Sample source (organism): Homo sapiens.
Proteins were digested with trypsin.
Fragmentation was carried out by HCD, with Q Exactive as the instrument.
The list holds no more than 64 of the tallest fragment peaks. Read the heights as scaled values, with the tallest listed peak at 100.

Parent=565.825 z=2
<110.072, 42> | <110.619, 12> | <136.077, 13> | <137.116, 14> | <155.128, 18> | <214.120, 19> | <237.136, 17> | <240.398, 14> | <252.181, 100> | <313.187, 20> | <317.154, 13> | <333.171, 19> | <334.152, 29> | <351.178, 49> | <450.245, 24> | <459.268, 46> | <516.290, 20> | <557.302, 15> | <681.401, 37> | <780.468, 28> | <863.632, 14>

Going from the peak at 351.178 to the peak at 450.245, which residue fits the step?
Delta = 99.067; match: valine (V) (residue mass 99.068).

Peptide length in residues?
10 residues long.

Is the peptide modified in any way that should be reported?
Yes: a heavy SILAC label on K10.

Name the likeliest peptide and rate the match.
VNHVTLSQPK(+8.01) 0.99

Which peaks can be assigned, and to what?
immonium H at 110.072 | y1-18 at 137.116 | y1 at 155.128 | b2 at 214.120 | internal HV at 237.136 | y2 at 252.181 | b3-18 at 333.171 | b3-17 at 334.152 | b3 at 351.178 | b4 at 450.245 | y8^2 at 459.268 | y9^2 at 516.290 | y6 at 681.401 | y7 at 780.468

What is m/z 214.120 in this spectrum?
Ion: b2. m/z: 214.120. Corresponds to the first 2 residues (VN), charge 1+.

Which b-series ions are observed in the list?
b2, b3 and b4.

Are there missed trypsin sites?
Missed cleavages: none.